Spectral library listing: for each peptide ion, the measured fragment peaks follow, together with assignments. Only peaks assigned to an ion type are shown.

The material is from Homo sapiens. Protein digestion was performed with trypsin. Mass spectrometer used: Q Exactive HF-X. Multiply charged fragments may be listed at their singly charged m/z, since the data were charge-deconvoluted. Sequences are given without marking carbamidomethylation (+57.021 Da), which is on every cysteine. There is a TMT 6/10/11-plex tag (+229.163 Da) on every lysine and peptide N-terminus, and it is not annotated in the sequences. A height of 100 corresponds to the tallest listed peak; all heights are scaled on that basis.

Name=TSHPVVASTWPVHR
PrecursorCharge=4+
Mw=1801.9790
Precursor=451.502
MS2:
(110.072 51%) (H immonium)
(112.087 7%) (R-NH3 immonium)
(158.093 10%) (y1-NH3)
(159.092 60%) (W immonium)
(175.119 66%) (y1)
(230.171 100%) (whole tag)
(295.152 9%) (y2-NH3)
(312.179 24%) (y2)
(411.249 13%) (y3)
(418.251 6%) (b2)
(425.754 6%) (b6^2)
(508.301 47%) (y4)
(555.310 47%) (b3)
(652.364 9%) (b4)
(723.437 63%) (a5)
(751.432 32%) (b5)
//
Confidence: secure

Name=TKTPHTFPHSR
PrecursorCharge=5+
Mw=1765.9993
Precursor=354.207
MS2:
(110.072 98%) (H immonium)
(112.087 6%) (R-NH3 immonium)
(120.081 20%) (F immonium)
(158.093 8%) (y1-NH3)
(175.120 28%) (y1)
(200.109 8%) (y3^2)
(207.125 11%) (PH-CO internal)
(230.171 78%) (whole tag)
(235.120 23%) (PH internal)
(239.115 4%) (HT internal)
(245.125 4%) (y2-NH3)
(248.636 14%) (y4^2)
(262.152 46%) (y2)
(331.219 11%) (b1)
(399.211 23%) (y3)
(496.264 39%) (y4)
(643.334 13%) (y5)
(660.483 38%) (a2)
(688.478 75%) (b2)
(744.382 6%) (y6)
(761.531 41%) (a3)
(771.515 21%) (b3-H2O)
(789.526 100%) (b3)
(995.643 5%) (a5)
(1023.638 28%) (b5)
(1106.676 22%) (b6-H2O)
(1124.686 7%) (b6)
//
Confidence: secure

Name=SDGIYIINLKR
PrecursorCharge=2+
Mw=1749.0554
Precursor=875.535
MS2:
(112.087 4%) (R-NH3 immonium)
(136.076 7%) (Y immonium)
(175.119 41%) (y1)
(230.171 100%) (whole tag)
(289.208 9%) (a1)
(317.203 15%) (b1)
(432.230 59%) (b2)
(489.252 24%) (b3)
(515.352 5%) (y2-NH3)
(532.378 4%) (y2)
(574.341 21%) (a4)
(602.336 24%) (b4)
(645.462 4%) (y3)
(737.405 5%) (a5)
(742.479 12%) (y4-NH3)
(759.506 9%) (y4)
(765.400 24%) (b5)
(855.566 5%) (y5-NH3)
(872.590 5%) (y5)
(873.593 6%) (y5 isotope)
(878.485 8%) (b6)
(1105.611 8%) (b8)
(1218.695 5%) (b9)
//
Confidence: secure

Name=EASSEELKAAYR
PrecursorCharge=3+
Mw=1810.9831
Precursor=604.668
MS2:
(102.055 13%) (E immonium)
(112.087 9%) (R-NH3 immonium)
(136.076 17%) (Y immonium)
(158.093 9%) (y1-NH3)
(175.120 39%) (y1)
(230.171 100%) (whole tag)
(321.157 5%) (y2-NH3)
(331.219 9%) (a1)
(359.214 13%) (b1)
(430.251 6%) (b2)
(517.284 5%) (b3)
(733.357 9%) (b5)
(862.403 10%) (b6)
(1079.649 5%) (y7)
(1403.784 13%) (b9)
(1474.821 10%) (b10)
//
Confidence: secure

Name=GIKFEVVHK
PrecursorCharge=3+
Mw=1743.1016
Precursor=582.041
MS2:
(102.055 4%) (E immonium)
(110.072 35%) (H immonium)
(120.081 10%) (F immonium)
(230.171 100%) (whole tag)
(287.193 5%) (b1)
(372.282 5%) (a2)
(376.277 40%) (y1)
(379.271 3%) (b3^2)
(400.277 5%) (b2)
(513.336 28%) (y2)
(612.405 8%) (y3)
(711.473 4%) (y4)
(904.603 5%) (b4)
(1005.652 12%) (a5)
(1033.647 37%) (b5)
(1104.722 8%) (a6)
(1132.717 23%) (b6)
(1203.787 3%) (a7)
(1231.786 12%) (b7)
//
Confidence: secure

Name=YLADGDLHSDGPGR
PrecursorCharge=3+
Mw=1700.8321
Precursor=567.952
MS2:
(110.072 61%) (H immonium)
(112.087 6%) (R-NH3 immonium)
(136.076 8%) (Y immonium)
(158.093 7%) (y1-NH3)
(175.119 46%) (y1)
(230.171 100%) (whole tag)
(386.216 30%) (y4)
(393.235 8%) (b1)
(506.320 7%) (b2)
(577.357 5%) (b3)
(588.276 14%) (y6)
(692.382 5%) (b4)
(707.324 5%) (y7-H2O)
(725.334 9%) (y7)
(864.433 10%) (b6)
//
Confidence: secure